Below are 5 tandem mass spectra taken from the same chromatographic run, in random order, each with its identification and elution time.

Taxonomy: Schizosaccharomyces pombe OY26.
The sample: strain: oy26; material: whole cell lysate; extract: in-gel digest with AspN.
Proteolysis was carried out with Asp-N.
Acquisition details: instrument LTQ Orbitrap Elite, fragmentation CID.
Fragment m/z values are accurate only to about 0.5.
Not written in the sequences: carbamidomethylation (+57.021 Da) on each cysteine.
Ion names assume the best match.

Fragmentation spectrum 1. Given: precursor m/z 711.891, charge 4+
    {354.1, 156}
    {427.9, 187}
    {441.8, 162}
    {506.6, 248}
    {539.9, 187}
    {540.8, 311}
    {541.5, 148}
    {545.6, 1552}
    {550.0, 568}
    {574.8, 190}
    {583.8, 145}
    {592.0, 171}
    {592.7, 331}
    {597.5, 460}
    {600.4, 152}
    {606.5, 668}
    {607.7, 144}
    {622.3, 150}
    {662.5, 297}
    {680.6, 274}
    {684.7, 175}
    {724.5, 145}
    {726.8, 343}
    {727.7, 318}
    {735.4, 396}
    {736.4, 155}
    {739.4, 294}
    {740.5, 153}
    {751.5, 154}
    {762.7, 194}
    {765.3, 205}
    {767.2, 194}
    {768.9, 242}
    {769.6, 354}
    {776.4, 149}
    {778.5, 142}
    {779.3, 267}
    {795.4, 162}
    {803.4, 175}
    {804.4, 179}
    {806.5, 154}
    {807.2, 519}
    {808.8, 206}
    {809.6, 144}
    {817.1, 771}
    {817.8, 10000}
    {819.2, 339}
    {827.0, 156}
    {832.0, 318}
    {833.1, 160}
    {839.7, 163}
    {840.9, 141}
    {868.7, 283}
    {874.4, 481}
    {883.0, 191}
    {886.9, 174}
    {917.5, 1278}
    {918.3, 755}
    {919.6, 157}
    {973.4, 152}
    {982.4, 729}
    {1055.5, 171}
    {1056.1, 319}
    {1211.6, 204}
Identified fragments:
662.5	y10 2+
768.9	y12 2+ +NV
545.6	y13 3+ +P
917.5	y15 2+ +SL
735.4	b7
550.0	b10 2+ +FES
1211.6	b11 +L
817.8	y13 2+ or b15 2+
736.4	b7 M+1
Hits:
1. DAHKGIIFESLPNVLQLQLKRFDY: 0.99
Retention time: 110.8 min

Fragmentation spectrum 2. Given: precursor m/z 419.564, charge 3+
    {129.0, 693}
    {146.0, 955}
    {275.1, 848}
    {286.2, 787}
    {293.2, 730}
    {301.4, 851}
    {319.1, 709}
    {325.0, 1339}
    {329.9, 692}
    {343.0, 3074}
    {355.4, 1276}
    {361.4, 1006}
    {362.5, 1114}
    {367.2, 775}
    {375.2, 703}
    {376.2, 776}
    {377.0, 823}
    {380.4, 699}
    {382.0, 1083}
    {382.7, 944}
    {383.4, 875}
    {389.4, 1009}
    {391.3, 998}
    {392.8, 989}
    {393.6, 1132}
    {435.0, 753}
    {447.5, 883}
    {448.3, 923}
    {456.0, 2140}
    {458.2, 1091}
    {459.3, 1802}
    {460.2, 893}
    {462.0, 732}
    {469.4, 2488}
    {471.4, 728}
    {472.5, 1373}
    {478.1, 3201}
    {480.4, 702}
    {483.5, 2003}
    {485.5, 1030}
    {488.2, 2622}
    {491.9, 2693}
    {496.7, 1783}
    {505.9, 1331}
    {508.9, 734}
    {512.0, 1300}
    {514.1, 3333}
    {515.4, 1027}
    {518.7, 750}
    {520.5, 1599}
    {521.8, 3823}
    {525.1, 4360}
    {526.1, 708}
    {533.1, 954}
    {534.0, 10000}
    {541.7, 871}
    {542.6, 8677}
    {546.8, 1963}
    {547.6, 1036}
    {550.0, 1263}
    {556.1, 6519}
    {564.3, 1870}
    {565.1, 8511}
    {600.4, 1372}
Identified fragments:
600.4	y5
478.1	y8 2+ +RPT
542.6	y9 2+ +E
459.3	b3 +[Acetyl]-MER
456.0	b7 2+
146.0	a1
275.1	a2
556.1	b9 2+ or b4
Hits:
1. [Acetyl]-MERPTPRVTK: 0.95
Retention time: 43.8 min

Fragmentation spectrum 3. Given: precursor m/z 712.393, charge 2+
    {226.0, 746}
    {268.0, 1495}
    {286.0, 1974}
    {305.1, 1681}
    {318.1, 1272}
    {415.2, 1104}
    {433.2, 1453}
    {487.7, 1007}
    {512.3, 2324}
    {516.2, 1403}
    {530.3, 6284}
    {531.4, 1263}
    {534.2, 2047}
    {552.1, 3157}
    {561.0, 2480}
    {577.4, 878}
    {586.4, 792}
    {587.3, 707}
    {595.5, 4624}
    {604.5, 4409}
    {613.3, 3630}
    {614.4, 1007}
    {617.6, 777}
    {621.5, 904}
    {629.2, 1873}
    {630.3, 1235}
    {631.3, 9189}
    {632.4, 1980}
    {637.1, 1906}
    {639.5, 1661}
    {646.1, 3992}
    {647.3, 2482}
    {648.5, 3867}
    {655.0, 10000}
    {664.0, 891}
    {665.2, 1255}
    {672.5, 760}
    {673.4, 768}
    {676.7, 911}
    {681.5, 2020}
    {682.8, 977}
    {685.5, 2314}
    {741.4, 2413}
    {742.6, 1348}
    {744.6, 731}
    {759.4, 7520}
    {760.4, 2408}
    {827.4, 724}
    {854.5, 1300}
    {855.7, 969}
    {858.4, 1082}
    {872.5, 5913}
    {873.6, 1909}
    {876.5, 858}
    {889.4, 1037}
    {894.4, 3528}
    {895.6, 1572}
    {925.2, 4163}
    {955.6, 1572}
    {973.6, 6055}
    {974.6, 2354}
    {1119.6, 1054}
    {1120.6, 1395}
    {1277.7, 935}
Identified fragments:
305.1	y3 +GTK
433.2	y4 +K
530.3	y5 +P
631.3	y6 +T
759.4	y7 +K
872.5	y8 +L
973.6	y9 +T
1120.6	y10 +F
561.0	y10 2+
604.5	y11 2+ +S
655.0	y12 2+ +T
552.1	b5
665.2	b6 +L
894.4	b8 +KT
1119.6	b10 +PK
1277.7	b12 +GT
639.5	b12 2+
415.2	y4-H2O
512.3	y5-H2O
741.4	y7-H2O
854.5	y8-H2O
955.6	y9-H2O
286.0	b3-H2O
534.2	b5-H2O
876.5	b8-H2O
531.4	y5 M+1
632.4	y6 M+1
742.6	y7-H2O M+1
760.4	y7 M+1
873.6	y8 M+1
974.6	y9 M+1
Hits:
1. DTSFTLKTPKGTK: 0.99
Retention time: 46.4 min

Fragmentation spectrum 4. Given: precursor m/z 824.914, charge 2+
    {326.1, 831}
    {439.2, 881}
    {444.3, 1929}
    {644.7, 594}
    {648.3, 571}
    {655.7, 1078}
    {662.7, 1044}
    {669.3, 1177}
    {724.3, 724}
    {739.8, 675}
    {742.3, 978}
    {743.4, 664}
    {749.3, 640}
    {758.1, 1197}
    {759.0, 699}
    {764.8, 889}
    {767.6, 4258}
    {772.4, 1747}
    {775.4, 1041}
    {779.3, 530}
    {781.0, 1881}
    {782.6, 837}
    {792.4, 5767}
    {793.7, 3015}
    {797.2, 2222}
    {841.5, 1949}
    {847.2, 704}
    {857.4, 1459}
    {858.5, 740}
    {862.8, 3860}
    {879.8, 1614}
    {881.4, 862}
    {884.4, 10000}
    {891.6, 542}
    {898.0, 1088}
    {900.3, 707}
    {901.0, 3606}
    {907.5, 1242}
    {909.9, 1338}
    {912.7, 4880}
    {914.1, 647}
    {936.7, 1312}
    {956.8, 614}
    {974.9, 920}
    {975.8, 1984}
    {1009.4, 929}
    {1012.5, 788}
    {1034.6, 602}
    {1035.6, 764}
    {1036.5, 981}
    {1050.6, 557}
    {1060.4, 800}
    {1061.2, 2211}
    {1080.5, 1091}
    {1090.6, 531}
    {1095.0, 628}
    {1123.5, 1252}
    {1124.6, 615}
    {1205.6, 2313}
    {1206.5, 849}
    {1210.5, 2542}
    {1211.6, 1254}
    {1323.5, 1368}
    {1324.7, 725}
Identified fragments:
444.3	y4
792.4	y7 +PNH
907.5	y8 +D
1036.5	y9 +E
1123.5	y10 +S
1210.5	y11 +S
1323.5	y12 +L
767.6	y14 2+ +PI
326.1	b3 +DPI
439.2	b4 +L
742.3	b7 +SSE
857.4	b8 +D
1205.6	b11 +PNH
775.4	y7-NH3
724.3	b7-H2O
1050.6	b10-H2O
858.5	b8 M+1
1124.6	y10 M+1
1206.5	b11 M+1
1211.6	y11 M+1
1324.7	y12 M+1
Hits:
1. DPILSSEDPNHPSKL: 0.99
Retention time: 65.1 min

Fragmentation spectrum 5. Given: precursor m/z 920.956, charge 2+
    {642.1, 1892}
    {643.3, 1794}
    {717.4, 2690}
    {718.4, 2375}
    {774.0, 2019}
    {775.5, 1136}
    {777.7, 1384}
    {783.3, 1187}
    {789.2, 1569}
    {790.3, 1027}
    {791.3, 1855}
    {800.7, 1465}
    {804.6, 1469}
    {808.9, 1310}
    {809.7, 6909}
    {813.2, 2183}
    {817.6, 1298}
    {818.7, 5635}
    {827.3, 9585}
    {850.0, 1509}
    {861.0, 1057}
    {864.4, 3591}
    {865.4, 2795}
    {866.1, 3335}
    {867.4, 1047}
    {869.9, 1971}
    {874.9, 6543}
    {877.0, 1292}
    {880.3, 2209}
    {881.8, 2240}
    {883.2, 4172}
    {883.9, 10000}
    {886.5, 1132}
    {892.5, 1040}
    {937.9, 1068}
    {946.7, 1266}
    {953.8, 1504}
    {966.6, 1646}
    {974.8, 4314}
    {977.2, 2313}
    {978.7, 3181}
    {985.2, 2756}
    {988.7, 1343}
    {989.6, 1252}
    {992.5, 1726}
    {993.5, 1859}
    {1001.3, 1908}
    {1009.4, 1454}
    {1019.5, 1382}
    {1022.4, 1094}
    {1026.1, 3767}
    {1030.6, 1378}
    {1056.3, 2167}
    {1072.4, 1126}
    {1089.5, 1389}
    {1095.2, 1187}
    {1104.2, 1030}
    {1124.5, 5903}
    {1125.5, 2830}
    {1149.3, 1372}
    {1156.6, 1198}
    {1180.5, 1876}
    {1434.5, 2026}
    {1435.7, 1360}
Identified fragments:
717.4	y7
864.4	y8 +F
992.5	y9 +K
1180.5	y11 +ST
1124.5	b10
1125.5	b10 M+1
Hits:
1. DQSTTQSTKFPNVFAIG: 0.99
Retention time: 105.8 min